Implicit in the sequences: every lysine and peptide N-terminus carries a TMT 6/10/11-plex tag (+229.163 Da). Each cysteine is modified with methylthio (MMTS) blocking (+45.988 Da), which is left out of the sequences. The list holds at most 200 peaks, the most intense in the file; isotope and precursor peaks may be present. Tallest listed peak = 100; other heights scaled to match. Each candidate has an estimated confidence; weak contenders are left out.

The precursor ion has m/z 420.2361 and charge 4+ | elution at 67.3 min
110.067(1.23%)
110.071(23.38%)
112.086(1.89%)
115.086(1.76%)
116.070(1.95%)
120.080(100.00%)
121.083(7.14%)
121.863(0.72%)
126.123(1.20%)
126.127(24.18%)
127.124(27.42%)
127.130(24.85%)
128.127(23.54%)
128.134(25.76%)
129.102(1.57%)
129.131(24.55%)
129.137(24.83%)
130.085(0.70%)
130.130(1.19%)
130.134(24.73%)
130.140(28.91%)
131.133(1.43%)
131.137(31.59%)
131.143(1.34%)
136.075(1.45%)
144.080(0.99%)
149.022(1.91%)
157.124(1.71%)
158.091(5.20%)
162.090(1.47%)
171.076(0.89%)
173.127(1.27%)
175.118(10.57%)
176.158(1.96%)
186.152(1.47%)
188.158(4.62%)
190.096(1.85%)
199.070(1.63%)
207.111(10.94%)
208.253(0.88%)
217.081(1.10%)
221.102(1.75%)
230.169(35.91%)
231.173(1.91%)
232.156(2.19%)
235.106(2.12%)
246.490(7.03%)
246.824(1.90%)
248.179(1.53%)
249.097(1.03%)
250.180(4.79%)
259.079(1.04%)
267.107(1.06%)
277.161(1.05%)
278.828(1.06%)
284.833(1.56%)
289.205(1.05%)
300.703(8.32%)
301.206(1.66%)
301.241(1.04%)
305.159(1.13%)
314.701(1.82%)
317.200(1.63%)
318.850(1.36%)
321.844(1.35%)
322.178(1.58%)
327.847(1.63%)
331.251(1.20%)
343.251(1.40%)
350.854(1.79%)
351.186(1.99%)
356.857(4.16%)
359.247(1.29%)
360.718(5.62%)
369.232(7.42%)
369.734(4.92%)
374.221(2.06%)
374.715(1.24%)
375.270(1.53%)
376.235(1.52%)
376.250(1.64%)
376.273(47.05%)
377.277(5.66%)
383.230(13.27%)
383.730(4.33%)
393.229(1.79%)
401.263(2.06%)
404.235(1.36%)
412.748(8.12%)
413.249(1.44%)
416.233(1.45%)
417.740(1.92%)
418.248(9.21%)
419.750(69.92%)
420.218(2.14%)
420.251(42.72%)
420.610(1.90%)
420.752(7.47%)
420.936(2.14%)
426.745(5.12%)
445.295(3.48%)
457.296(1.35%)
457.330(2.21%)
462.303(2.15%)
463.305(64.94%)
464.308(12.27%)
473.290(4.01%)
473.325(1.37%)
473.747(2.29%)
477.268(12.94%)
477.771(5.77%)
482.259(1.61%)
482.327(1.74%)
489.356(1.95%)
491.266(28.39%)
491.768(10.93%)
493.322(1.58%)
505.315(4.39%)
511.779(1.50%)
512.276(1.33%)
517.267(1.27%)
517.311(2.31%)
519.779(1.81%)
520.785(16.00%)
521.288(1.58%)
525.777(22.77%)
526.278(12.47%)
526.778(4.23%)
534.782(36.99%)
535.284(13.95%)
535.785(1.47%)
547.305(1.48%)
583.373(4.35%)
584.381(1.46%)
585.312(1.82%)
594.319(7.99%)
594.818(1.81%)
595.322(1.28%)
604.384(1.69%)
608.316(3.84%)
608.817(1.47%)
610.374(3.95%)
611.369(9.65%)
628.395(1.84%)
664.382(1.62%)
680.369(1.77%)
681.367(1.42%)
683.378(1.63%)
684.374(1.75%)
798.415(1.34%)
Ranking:
- LREHSESFSK: very high, 99%
Modifications: only the fixed ones | Molecular formula: C68[13C]8H122N18[15N]2O22 | Calculated monoisotopic mass: 1676.9252 Da | Error: -5.9 ppm | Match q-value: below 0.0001 | Protein: Serine/threonine-protein kinase MRCK beta (Cdc42bpb, Q7TT49) | Species: Rattus norvegicus
Fragment assignments: 110.071 imm(H); 112.086 imm(R-NH3); 120.080 imm(F); 121.083 imm(F) isotope; 126.123 reporter ion; 126.127 reporter ion; 127.124 reporter ion; 127.130 reporter ion; 128.127 reporter ion; 128.134 reporter ion; 129.131 reporter ion; 129.137 reporter ion; 130.130 reporter ion; 130.134 reporter ion; 130.140 reporter ion; 131.133 reporter ion; 131.137 reporter ion; 131.143 reporter ion; 199.070 int. SE-H2O; 207.111 int. SF-CO; 217.081 int. SE; 230.169 tag ion; 231.173 tag ion isotope; 232.156 y2^2+; 235.106 int. SF; 249.097 int. EH-H2O; 250.180 b2^2+; 267.107 int. EH; 284.833 b5^3+; 314.701 b3^2+; 327.847 b6^3+; 343.251 b1; 356.857 b7^3+; 359.247 y1-NH3; 374.221 b4-H2O^2+; 374.715 b4-NH3^2+; 376.273 y1; 377.277 y1 isotope; 383.230 b4^2+; 383.730 b4^2+ isotope; 417.740 b5-H2O^2+; 426.745 b5^2+; 445.295 y2-H2O; 463.305 y2; 464.308 y2 isotope; 482.259 b6-H2O^2+; 482.327 b2-NH3; 491.266 b6^2+; 491.768 b6^2+ isotope; 534.782 b7^2+; 535.284 b7^2+ isotope; 535.785 b7^2+ 2nd isotope; 608.316 b8^2+; 608.817 b8^2+ isotope; 610.374 y3; 611.369 b3-NH3; 628.395 b3

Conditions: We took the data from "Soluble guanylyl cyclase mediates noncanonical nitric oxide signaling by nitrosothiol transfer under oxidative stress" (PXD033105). The study covers Mus musculus and Rattus norvegicus. Protease: trypsin. Source instrument: Q Exactive HF.